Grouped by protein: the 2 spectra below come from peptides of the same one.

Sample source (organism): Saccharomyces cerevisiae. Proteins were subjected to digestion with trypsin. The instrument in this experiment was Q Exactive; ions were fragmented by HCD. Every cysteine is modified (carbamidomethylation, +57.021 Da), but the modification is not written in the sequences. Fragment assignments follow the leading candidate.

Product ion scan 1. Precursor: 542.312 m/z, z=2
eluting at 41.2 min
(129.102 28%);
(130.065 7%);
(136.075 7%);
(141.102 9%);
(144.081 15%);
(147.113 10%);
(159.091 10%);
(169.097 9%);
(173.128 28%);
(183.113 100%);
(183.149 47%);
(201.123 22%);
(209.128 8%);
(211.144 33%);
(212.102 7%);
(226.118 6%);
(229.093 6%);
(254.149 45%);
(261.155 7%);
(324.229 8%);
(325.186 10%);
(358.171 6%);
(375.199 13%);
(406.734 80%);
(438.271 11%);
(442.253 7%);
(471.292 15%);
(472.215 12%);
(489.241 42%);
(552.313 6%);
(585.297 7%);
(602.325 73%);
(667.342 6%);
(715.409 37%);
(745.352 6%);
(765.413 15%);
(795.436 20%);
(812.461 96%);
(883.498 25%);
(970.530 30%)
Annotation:
147.113  y1 +K
261.155  y2 +N
375.199  y3 +N
489.241  y4 +N
602.325  y5 +L
715.409  y6 +L
812.461  y7 +P
406.734  y7^2+
883.498  y8 +A
442.253  y8^2+
970.530  y9 +S
201.123  b2 +IS
129.102  y1-H2O
358.171  y3-NH3
472.215  y4-NH3
585.297  y5-NH3
795.436  y7-NH3
183.113  b2-H2O
254.149  b3-H2O
173.128  a2
141.102  int. AP-CO
169.097  int. AP
183.149  int. PL-CO
211.144  int. PL
229.093  int. NN
324.229  int. PLL
438.271  int. PLLN
552.313  int. PLLNN
Ranked matches:
1. ISAPLLNNNK [99%]

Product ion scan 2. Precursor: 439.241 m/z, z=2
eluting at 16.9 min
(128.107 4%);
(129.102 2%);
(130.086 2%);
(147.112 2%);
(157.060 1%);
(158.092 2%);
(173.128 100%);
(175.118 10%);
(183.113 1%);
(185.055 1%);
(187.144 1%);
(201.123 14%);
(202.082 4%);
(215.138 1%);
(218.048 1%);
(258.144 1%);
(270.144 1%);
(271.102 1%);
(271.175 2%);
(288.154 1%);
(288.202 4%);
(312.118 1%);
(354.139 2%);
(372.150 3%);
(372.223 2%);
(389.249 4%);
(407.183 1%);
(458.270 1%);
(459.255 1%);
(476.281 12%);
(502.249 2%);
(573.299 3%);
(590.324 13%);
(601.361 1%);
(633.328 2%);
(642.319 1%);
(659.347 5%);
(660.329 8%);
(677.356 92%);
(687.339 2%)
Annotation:
175.118  y1 +R
288.202  y2 +L
389.249  y3 +T
476.281  y4 +S
590.324  y5 +N
677.356  y6 +S
201.123  b2 +SL
288.154  b3 +S
158.092  y1-NH3
271.175  y2-NH3
372.223  y3-NH3
458.270  y4-H2O
459.255  y4-NH3
573.299  y5-NH3
659.347  y6-H2O
660.329  y6-NH3
183.113  b2-H2O
270.144  b3-H2O
173.128  a2
187.144  int. TL-CO
202.082  int. SN
215.138  int. TL
Ranked matches:
1. SLSNSTLR [99%]

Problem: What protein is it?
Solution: Vacuolar segregation protein 7 (VAC7, P53950).

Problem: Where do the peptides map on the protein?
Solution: ISAPLLNNNK (493-502), SLSNSTLR (644-651).

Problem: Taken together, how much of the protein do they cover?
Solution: The peptides cover 18 of the 1165 residues, i.e. 2%.